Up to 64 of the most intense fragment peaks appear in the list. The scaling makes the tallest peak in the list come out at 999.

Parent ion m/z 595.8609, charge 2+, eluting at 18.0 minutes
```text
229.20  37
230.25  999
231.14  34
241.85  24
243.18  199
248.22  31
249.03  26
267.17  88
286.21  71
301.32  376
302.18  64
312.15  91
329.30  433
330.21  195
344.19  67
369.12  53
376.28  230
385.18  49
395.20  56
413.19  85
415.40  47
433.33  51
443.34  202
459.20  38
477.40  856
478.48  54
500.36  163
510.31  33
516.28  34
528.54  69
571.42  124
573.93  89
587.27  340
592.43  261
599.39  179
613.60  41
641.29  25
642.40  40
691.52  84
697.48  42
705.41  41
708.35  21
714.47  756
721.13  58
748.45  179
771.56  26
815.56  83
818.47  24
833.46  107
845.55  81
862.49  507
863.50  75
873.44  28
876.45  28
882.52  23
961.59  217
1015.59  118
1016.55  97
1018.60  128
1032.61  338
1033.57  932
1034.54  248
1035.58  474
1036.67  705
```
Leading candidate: [TMT6plex]-VNGVDTK[TMT6plex]
Confidence in the match: 99%
Runners-up: -
Modified residues: a TMT 6/10/11-plex tag on the N-terminus and a TMT 6/10/11-plex tag on K7
Elemental formula: C46[13C]8H93N11[15N]2O16
Calculated monoisotopic mass: 1189.7072 Da
Error: +0.0 ppm
Intensity explained: 45%
Backbone bonds with an ion: 6 of 6
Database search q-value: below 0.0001
Order not shown by the fragments: none
Fragment ions: 301.32 a1, 329.30 b1, 376.28 y1, 415.40 a2, 443.34 b2, 477.40 y2, 478.48 y2 isotope, 500.36 b3, 571.42 a4, 587.27 precursor-H2O^2, 592.43 y3, 599.39 b4, 691.52 y4, 697.48 b5-NH3, 714.47 b5, 748.45 y5, 815.56 b6, 845.55 y6-NH3, 862.49 y6, 863.50 y6 isotope

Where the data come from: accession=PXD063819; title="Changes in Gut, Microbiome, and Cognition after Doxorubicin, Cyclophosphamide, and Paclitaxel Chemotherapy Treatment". Species sampled: Mus musculus. Peptides were produced with trypsin as the protease. The experiment used Orbitrap Eclipse as its mass spectrometer. The fragment scans are low resolution (about ±0.5 m/z).